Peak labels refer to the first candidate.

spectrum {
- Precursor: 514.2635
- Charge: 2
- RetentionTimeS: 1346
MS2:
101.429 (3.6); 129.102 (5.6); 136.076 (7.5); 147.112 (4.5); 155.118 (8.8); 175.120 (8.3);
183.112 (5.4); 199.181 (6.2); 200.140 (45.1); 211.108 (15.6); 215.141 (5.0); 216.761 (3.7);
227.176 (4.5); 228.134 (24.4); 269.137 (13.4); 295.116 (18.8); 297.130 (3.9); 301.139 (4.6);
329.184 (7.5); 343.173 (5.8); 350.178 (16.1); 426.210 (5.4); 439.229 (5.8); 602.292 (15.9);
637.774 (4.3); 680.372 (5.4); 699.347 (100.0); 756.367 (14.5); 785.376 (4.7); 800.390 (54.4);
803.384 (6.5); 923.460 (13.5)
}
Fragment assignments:
ion	m/z
y5	699.347
y6	800.390
a2	200.140
b2	228.134
y5^2	350.178
y4	602.292
b2-NH3	211.108
y1	175.120
Imm-Y	136.076
b3	329.184
y3	439.229
internal LT	215.141
Plausible peptides:
1) NLTPYTYR (confident, 99%)
Calculated mass: 1026.5134 Da; Mass error: -1.0 ppm; Share of listed intensity explained: 68%; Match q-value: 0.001; Residues whose order the peaks leave open: N1-L2, T6-Y7

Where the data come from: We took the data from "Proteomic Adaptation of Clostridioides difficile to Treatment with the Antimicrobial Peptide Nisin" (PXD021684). Organism of origin: Clostridioides difficile 630. Sample details: strain: 630Δerm; genotype: wild type; material: cells; medium: brain heart infusion; treatment: none (control, before nisin); time: 0 min; extract: membrane fraction; method: Q Exactive, top10 DDA. Protein cleavage by trypsin. For these spectra the fragmentation method was HCD.